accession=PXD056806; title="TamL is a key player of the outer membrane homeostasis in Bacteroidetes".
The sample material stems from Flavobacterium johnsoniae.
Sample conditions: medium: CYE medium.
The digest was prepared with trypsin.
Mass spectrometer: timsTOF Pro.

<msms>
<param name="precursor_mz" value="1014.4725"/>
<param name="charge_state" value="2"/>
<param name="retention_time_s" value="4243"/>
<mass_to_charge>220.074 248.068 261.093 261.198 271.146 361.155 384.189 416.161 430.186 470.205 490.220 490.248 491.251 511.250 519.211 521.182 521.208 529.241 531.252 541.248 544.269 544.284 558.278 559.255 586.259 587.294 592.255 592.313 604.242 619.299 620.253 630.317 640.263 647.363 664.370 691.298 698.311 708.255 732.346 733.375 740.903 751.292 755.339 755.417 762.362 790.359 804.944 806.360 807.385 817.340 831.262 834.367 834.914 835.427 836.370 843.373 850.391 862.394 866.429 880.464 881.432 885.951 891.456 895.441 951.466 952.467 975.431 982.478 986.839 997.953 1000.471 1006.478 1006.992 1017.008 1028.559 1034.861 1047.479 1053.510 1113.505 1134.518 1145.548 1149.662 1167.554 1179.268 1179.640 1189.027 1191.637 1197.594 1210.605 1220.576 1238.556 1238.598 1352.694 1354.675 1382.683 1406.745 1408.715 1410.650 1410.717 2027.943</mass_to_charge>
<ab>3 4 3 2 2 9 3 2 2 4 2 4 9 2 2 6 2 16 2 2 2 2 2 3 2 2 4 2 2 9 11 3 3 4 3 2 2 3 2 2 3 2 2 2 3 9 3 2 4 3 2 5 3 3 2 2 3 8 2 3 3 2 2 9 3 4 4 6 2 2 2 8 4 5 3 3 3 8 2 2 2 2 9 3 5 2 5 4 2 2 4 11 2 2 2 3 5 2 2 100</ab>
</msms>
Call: SC(cam)LC(cam)VGLANASYLEN(deam)DIK
Posterior probability: 0.65
Runners-up: something else, probability 0.35
Observed mass: 2026.930 Da
Ions assigned:
220.074  a(2)
248.068  b(2)
361.155  b(3)
490.248  y(4)
521.182  b(4)
592.255  a(5)
619.299  y(5)
620.253  b(5)
762.362  a(7)
790.359  b(7)
843.373  b(8)-H2O
895.441  y(7)
975.431  b(9)
982.478  y(8)
1053.510  y(9)
1167.554  y(10)
1220.576  y(11)-H2O
1238.598  y(11)
1408.715  y(13)
2027.943  parent